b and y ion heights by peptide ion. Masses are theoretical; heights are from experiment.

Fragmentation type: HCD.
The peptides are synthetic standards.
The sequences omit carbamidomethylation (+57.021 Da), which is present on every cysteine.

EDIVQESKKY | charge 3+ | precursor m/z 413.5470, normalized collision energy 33
182.081 999 y1
245.077 115 b2
263.155 97 y4 2+
310.176 575 y2
391.706 272 y6 2+
438.271 145 y3
441.240 623 y7 2+
525.303 287 y4
654.346 666 y5
782.404 322 y6
881.473 142 y7

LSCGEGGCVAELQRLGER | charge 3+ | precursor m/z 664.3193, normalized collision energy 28
175.119 41 y1
201.123 143 b2
436.259 16 y7 2+
536.299 63 y9 2+
585.833 61 y10 2+
665.848 63 y11 2+
694.359 146 y12 2+
722.870 698 y13 2+
787.391 192 y14 2+
815.887 999 b15 2+
815.902 999 y15 2+
895.917 725 y16 2+
939.433 491 y17 2+

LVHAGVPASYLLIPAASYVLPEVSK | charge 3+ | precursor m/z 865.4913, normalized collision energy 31
147.113 30 y1
213.160 9 b2
234.145 101 y2
333.213 57 y3
350.219 35 b3
373.221 10 b8 2+
416.737 40 b9 2+
421.256 32 b4
478.277 62 b5
498.269 314 b10 2+
546.800 20 y10 2+
554.811 479 b11 2+
559.309 780 y5
577.346 348 b6
611.353 221 b12 2+
630.845 431 y12 2+
667.895 42 b13 2+
672.393 264 y6
674.398 79 b7
687.387 51 y13 2+
745.436 38 b8
771.461 176 y7
787.459 9 b16 2+
832.468 108 b9
934.524 105 y8
995.531 304 b10
1021.556 163 y9
1092.594 138 y10
1108.615 325 b11
1163.631 72 y11
1221.699 328 b12
1224.681 27 b24 2+
1260.683 999 y12
1334.783 240 b13
1373.767 43 y13
1486.852 17 y14

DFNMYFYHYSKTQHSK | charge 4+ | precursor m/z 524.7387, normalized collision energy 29
147.113 192 y1
234.145 158 y2
263.103 275 b2
364.706 22 y6 2+
371.204 44 y3
372.525 26 y9 3+
377.146 95 b3
426.879 31 y10 3+
475.902 195 y11 3+
489.754 134 y8 2+
499.262 30 y4
530.256 264 y12 3+
558.283 444 y9 2+
573.936 68 y13 3+
600.310 125 y5
639.815 494 y10 2+
713.349 846 y11 2+
728.405 36 y6
794.881 999 y12 2+
815.437 165 y7
860.401 137 y13 2+
978.500 158 y8
1115.559 34 y9

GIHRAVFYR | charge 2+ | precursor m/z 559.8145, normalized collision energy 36
171.113 292 b2
175.119 999 y1
308.172 55 b3
317.693 76 b6 2+
338.182 55 y2
391.227 83 b7 2+
485.251 102 y3
535.310 90 b5
584.319 79 y4
634.378 116 b6
655.356 475 y5
781.447 319 b7
944.510 221 b8

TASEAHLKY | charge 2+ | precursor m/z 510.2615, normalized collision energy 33
173.092 668 b2
182.081 188 y1
260.124 59 b3
310.176 253 y2
316.182 13 y5 2+
380.703 19 y6 2+
389.167 16 b4
419.725 30 b8 2+
423.260 100 y3
424.219 213 y7 2+
459.738 156 y8 2+
560.319 191 y4
597.263 116 b6
631.356 226 y5
710.347 73 b7
760.399 141 y6
838.442 37 b8
847.431 999 y7
918.468 161 y8

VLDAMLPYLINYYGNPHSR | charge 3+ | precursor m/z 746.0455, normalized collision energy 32
175.119 125 y1
213.160 466 b2
248.635 31 y4 2+
262.151 112 y2
328.187 442 b3
399.224 191 b4
496.263 528 y4
530.264 200 b5
554.252 40 y9 2+
610.306 118 y5
643.348 97 b6
667.327 660 y6
667.336 660 y11 2+
748.868 27 y12 2+
797.394 693 y13 2+
830.390 689 y7
853.936 191 y14 2+
903.464 52 b8
954.975 29 y16 2+
993.454 401 y8
1016.549 26 b9
1107.497 999 y9
1220.581 574 y10
1333.665 252 y11
1406.739 38 b12
1496.728 84 y12
1593.781 470 y13

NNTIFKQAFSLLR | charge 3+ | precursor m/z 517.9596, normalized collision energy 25
175.119 40 y1
201.147 5 y3 2+
229.093 381 b2
244.663 29 y4 2+
288.203 78 y2
318.197 103 y5 2+
330.141 109 b3
359.698 14 b6 2+
401.287 112 y3
417.745 16 y7 2+
423.727 25 b7 2+
443.225 46 b4
459.246 48 b8 2+
481.793 156 y8 2+
488.319 638 y4
532.780 8 b9 2+
555.327 596 y9 2+
590.293 29 b5
611.869 603 y10 2+
635.388 470 y5
662.393 999 y11 2+
706.425 241 y6
718.388 25 b6
719.414 148 y12 2+
834.483 180 y7
846.447 39 b7
917.484 69 b8
962.578 28 y8
1064.552 6 b9
1109.647 22 y9

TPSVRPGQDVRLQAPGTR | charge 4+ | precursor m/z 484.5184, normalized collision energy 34
175.119 72 y1
199.108 49 b2
215.624 20 y4 2+
276.167 7 y2
333.188 10 y3
430.241 63 y4
449.764 10 y8 2+
465.588 9 y13 3+
499.299 953 y9 2+
501.278 19 y5
517.622 36 y14 3+
550.645 145 y15 3+
556.812 25 y10 2+
579.655 999 y16 3+
597.323 9 b11 2+
612.006 390 y17 3+
620.841 8 y11 2+
629.337 26 y6
649.352 17 y12 2+
697.879 109 y13 2+
742.421 37 y7